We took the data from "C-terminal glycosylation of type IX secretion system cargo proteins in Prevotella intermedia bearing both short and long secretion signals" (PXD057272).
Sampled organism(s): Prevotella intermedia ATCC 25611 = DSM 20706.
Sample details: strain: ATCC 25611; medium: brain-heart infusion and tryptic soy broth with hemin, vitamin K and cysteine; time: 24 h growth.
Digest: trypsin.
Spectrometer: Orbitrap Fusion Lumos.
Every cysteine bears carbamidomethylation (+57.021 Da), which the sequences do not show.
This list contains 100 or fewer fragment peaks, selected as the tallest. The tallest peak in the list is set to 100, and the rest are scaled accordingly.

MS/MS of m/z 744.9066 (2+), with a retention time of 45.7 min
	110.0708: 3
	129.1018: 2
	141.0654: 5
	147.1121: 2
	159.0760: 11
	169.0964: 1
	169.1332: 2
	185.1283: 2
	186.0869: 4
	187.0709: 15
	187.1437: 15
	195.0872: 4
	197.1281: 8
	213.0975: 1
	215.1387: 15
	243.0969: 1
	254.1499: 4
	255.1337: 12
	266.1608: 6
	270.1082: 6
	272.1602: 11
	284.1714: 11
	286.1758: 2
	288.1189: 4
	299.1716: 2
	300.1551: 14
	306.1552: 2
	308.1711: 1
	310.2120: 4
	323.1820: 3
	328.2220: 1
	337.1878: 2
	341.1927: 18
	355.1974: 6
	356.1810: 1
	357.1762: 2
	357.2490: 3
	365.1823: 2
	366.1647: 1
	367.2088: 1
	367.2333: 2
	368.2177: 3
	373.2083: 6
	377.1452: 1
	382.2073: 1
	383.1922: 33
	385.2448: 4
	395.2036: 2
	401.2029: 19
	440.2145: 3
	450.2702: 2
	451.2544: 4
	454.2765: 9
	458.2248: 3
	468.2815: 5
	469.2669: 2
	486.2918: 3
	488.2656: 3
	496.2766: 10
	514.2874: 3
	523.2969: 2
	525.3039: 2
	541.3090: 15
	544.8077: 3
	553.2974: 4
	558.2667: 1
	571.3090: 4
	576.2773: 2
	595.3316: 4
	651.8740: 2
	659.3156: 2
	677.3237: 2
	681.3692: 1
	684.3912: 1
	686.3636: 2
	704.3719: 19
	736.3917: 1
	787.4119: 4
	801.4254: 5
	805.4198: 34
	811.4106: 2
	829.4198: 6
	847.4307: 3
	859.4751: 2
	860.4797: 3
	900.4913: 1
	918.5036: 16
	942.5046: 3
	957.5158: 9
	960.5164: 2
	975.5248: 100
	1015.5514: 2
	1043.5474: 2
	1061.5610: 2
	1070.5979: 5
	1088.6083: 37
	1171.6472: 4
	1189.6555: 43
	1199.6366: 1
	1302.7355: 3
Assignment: N(+0.98)AITLGLTYSLGHK
Reliability: confident
Next best: none
Mods: deamidation on N1 | Precursor error: +0.2 ppm | Explained intensity: 81% | Bonds covered: 12 of 13 | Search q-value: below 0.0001 | Measured neutral mass: 1487.799 Da
Peak annotations: 110.0708 is imm(H) | 129.1018 is y1-H2O | 147.1121 is y1 | 159.0760 is a2 | 185.1283 is int. AI | 187.0709 is b2 | 187.1437 is int. IT-CO | 195.0872 is int. GH | 197.1281 is int. IT-H2O | 215.1387 is int. IT | 266.1608 is y2-H2O | 272.1602 is a3 | 284.1714 is y2 | 286.1758 is int. AIT | 300.1551 is b3 | 308.1711 is int. LGH | 310.2120 is int. ITL-H2O | 323.1820 is y3-H2O | 328.2220 is int. ITL | 341.1927 is y3 | 373.2083 is a4 | 383.1922 is b4-H2O | 385.2448 is int. ITLG | 395.2036 is int. SLGH | 401.2029 is b4 | 454.2765 is y4 | 486.2918 is a5 | 488.2656 is y9²⁺ | 496.2766 is b5-H2O | 514.2874 is b5 | 523.2969 is y5-H2O | 541.3090 is y5 | 544.8077 is y10²⁺ | 553.2974 is b6-H2O | 571.3090 is b6 | 595.3316 is y11²⁺ | 651.8740 is y12²⁺ | 684.3912 is b7 | 686.3636 is y6-H2O | 704.3719 is y6 | 736.3917 is parent-NH3²⁺ | 787.4119 is y7-H2O | 805.4198 is y7 | 900.4913 is y8-H2O | 918.5036 is y8 | 957.5158 is y9-H2O | 975.5248 is y9 | 1070.5979 is y10-H2O | 1088.6083 is y10 | 1171.6472 is y11-H2O | 1189.6555 is y11 | 1302.7355 is y12